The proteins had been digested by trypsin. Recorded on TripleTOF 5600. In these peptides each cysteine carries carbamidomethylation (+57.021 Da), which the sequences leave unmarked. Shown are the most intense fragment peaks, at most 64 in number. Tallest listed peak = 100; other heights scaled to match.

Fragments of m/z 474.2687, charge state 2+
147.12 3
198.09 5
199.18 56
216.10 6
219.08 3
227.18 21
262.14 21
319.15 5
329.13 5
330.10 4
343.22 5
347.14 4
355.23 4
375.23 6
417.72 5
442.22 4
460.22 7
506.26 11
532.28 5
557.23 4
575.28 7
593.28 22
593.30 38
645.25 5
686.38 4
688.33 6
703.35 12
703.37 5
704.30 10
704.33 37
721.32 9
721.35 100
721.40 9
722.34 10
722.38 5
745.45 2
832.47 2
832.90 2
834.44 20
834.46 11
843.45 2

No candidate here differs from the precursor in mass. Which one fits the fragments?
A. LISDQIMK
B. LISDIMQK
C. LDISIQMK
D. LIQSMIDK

Option D. Matched b and y ion counts: 3 for A, 3 for B, 2 for C and 8 for D.

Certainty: high
Fragment annotation: 262.14 is y2; 375.23 is y3; 506.26 is y4; 593.30 is y5; 721.35 is y6; 834.44 is y7; 417.72 is y7++; 355.23 is b3; 575.28 is y5-H2O; 703.35 is y6-H2O; 704.33 is y6-NH3; 199.18 is a2; 460.22 is int. IQSM